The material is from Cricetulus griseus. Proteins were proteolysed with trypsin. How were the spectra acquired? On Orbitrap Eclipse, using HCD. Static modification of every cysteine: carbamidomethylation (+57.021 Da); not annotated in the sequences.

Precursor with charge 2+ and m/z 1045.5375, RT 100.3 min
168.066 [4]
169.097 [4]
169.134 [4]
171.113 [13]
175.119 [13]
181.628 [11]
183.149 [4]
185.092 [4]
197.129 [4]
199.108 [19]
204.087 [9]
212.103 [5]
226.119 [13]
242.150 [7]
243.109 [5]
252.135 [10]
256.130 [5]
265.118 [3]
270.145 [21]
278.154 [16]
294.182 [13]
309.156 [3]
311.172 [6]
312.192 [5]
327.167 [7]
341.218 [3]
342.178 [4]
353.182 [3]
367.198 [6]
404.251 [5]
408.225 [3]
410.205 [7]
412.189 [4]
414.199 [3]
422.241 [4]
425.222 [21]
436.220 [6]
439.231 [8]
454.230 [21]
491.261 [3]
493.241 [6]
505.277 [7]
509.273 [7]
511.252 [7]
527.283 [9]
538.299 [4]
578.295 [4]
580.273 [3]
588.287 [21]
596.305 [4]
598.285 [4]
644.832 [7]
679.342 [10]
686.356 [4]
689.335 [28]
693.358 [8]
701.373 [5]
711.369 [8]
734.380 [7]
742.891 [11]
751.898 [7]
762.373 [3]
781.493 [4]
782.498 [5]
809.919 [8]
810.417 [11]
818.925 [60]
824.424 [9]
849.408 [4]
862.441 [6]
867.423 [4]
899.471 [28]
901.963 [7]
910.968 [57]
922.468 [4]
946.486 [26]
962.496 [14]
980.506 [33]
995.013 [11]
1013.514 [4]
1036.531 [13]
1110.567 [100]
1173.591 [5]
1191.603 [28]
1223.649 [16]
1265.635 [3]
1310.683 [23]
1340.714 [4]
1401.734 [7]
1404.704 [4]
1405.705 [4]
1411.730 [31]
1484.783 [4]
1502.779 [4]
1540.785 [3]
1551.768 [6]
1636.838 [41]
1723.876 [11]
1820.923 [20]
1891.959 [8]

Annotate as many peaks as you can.
internal PA 169.10, a2 171.11, internal PS 185.09, b2 199.11, internal PN 212.10, internal PQ 226.12, a3 242.15, b3-H2O 252.14, internal APS 256.13, internal TY 265.12, b3 270.15, y2 278.15, internal PIT-H2O 294.18, internal PNP 309.16, internal PIT 312.19, internal PQT 327.17, internal PAPS 353.18, b4 367.20, internal PSPQ 410.21, internal TYF 412.19, internal SPQT 414.20, internal LPNP 422.24, y3 425.22, b5-H2O 436.22, b5 454.23, internal PSPQT 511.25, internal PQTSL 527.28, internal PAPSPQ 578.30, y4 588.29, internal PSPQTS 598.29, b7 679.34, internal PNPITY 686.36, y5 689.34, b8-H2O 762.37, y14-H2O^2 809.92, y14-NH3^2 810.42, y14^2 818.93, b9-H2O 849.41, y15^2 862.44, b9 867.42, y7 899.47, y16-H2O^2 901.96, y16^2 910.97, y17^2 946.49, b10-H2O 962.50, b10 980.51, y18^2 995.01, y8 1013.51, parent-H2O^2 1036.53, y9 1110.57, b12-H2O 1173.59, b12 1191.60, y10 1223.65, y11 1310.68, b14 1401.73, y12 1411.73, b15-H2O 1484.78, b15 1502.78, y14 1636.84, y15 1723.88, y16 1820.92, y17 1891.96

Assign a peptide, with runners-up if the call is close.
{"TPAPSPQTSLPNPITYFMK": "very high, 99%"}